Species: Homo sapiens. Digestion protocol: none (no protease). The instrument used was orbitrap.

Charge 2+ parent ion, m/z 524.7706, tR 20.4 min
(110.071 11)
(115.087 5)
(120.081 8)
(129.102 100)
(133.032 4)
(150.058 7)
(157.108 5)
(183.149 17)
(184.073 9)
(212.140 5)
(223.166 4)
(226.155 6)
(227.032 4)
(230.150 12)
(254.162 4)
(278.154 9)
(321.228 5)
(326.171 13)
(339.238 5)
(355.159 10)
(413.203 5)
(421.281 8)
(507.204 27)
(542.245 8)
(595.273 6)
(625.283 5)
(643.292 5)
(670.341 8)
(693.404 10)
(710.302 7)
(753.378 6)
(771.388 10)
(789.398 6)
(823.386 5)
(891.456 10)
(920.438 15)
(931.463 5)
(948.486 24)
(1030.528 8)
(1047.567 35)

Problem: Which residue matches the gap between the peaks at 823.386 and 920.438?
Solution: It works out to 97.052, which fits proline (P) (residue mass 97.053).

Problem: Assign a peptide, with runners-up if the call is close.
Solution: KPIDSETKM 0.99

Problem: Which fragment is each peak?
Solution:
ion	m/z
y1+	150.058
y2+	278.154
y5+	595.273
y6+	710.302
y7+	823.386
y8+	920.438
b2+	226.155
b3+	339.238
b6+	670.341
b7+	771.388
b3-H2O+	321.228
b7-H2O+	753.378